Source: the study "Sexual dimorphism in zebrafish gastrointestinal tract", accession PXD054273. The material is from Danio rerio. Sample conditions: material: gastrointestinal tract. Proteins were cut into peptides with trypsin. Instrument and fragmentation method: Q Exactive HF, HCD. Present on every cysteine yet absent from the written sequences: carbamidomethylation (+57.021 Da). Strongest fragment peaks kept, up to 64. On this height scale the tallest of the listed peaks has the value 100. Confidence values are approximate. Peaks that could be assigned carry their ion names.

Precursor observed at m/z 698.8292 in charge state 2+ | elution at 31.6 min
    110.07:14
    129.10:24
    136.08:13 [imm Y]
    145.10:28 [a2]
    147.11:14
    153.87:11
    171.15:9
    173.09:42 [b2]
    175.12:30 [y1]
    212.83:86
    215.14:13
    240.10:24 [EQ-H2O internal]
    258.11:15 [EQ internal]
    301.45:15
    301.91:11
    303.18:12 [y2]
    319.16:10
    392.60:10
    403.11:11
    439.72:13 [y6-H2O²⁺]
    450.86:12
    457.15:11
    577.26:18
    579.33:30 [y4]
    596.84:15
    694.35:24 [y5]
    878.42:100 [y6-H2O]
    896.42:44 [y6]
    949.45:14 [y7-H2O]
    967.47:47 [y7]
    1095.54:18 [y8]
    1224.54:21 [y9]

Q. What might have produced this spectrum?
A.
  TAEQAW(ox)DYLQR, 90%

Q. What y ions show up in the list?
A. y1, y2, y4, y5, y6, y7, y8 and y9.

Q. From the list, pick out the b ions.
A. b2.

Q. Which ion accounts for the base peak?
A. Peak at m/z 878.42, assigned y6-H2O: the last 6 residues (WDYLQR), charge 1+ after loss of water.

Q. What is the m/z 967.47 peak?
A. m/z 967.47 is identified as y7, representing the last 7 residues (AWDYLQR), charge 1+.